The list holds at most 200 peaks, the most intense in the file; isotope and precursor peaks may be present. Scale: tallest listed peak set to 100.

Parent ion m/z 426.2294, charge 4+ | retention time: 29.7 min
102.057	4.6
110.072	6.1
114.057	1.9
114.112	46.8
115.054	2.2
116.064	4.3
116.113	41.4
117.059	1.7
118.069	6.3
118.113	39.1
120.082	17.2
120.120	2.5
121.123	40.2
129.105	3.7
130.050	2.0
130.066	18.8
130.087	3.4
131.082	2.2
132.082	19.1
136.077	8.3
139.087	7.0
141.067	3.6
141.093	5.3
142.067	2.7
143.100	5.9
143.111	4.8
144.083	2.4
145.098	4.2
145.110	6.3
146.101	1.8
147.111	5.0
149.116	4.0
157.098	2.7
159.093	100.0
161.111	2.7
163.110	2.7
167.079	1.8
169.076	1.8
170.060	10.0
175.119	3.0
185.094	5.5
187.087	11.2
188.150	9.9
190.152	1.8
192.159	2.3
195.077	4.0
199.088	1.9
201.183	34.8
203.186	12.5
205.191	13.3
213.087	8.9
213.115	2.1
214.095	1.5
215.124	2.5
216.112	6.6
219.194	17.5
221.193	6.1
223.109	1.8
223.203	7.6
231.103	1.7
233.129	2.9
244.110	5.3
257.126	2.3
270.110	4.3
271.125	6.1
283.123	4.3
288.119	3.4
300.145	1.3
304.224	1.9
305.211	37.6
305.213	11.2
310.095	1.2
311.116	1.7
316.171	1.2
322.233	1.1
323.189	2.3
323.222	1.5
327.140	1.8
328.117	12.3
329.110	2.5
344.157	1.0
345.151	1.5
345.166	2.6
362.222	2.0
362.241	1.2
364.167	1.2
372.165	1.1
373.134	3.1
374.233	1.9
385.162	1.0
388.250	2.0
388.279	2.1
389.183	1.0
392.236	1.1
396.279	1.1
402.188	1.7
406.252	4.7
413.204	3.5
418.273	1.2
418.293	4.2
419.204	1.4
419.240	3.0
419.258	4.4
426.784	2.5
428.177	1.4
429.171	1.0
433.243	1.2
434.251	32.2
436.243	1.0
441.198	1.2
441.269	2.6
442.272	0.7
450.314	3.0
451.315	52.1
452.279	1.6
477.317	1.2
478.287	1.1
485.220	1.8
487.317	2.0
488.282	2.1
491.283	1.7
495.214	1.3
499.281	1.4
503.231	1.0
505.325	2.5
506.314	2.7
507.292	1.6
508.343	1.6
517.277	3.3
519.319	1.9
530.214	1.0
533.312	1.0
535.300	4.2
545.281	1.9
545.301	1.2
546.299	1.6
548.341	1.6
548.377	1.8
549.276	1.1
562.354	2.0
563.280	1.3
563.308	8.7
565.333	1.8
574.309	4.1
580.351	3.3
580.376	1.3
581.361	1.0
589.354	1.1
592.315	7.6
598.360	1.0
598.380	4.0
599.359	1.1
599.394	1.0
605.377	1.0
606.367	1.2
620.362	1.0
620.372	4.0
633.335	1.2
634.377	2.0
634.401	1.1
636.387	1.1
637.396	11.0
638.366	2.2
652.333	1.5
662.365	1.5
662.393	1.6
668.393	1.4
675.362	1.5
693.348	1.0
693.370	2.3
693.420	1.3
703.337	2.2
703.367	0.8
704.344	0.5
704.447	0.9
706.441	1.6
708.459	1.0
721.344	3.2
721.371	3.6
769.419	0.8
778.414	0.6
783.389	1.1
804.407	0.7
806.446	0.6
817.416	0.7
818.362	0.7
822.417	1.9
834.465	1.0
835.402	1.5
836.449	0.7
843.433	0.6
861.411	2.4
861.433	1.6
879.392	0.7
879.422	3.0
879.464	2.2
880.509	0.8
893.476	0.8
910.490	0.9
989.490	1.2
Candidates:
1. (+304.21)-ETGETGWWK(+304.21) - very high, 99%
Mods: an iTRAQ 8-plex tag on the N-terminus and an iTRAQ 8-plex tag on K9
Monoisotopic mass: 1700.8983 Da
Precursor mass error: -5.8 ppm
Matched intensity: 44%
Protein: CD2 associated protein (CD2AP, A0ABI7XTI8)
Precursor neutral mass: 1700.888 Da
Residues whose order the peaks leave open: none
Ions assigned:
  114.112 reporter
  116.113 reporter
  118.113 reporter
  120.120 reporter
  121.123 reporter
  159.093 W immonium
  288.119 TGE internal
  305.211 whole tag
  345.151 TGW internal
  406.252 a1
  434.251 b1
  451.315 y1
  491.283 y5(2+)
  535.300 b2
  574.309 b3-18
  592.315 b3
  620.372 y2-17
  637.396 y2
  693.370 a4
  721.371 b4
  804.407 b5-18
  806.446 y3-17
  822.417 b5
  861.411 b6-18
  879.422 b6
  880.509 y4

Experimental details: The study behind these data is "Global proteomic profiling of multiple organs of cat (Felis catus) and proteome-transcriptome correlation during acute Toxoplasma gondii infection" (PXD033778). The sample is from Felis catus. Sample conditions: time: 7 days post-infection. Proteins were subjected to digestion with trypsin. The measurements were made on TripleTOF 5600.